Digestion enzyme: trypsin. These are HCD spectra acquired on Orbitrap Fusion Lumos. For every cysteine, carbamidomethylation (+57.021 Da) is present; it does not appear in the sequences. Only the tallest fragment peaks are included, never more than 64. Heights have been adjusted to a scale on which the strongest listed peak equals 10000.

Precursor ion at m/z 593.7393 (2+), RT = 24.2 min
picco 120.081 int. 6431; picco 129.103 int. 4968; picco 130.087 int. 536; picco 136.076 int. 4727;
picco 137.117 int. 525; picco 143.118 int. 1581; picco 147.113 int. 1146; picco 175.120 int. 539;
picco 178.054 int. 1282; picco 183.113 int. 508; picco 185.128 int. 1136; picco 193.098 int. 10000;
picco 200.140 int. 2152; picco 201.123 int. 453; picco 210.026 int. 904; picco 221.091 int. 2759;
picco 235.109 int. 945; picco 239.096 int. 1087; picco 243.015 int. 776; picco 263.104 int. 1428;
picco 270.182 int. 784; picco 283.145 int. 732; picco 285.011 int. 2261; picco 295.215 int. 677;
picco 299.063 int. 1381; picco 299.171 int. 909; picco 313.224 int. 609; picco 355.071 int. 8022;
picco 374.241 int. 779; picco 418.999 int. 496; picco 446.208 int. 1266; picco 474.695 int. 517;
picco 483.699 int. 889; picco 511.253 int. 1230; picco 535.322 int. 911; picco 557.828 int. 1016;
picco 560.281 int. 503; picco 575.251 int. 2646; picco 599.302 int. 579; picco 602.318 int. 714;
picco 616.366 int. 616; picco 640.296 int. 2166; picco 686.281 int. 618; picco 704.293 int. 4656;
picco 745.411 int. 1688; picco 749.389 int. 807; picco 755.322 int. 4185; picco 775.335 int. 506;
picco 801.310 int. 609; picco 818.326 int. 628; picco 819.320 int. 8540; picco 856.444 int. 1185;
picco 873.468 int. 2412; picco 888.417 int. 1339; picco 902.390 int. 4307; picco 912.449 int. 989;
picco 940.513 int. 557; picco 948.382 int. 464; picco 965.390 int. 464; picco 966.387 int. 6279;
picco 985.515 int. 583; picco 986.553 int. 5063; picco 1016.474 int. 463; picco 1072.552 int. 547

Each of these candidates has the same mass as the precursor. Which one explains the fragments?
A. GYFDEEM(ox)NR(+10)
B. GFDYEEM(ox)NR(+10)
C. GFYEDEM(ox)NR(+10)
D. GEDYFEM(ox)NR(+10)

Best fit: A

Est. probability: 99%
Interpreted peaks:
  185.128 y1
  299.171 y2
  446.208 y3
  575.251 y4
  704.293 y5
  819.320 y6
  966.387 y7
  483.699 y7(2+)
  221.091 b2
  511.253 y4-64
  640.296 y5-64
  686.281 y5-18
  755.322 y6-64
  801.310 y6-18
  902.390 y7-64
  948.382 y7-18
  474.695 y7-18(2+)
  193.098 a2
  235.109 FD-28 internal
  263.104 FD internal
  120.081 imm. F
  136.076 imm. Y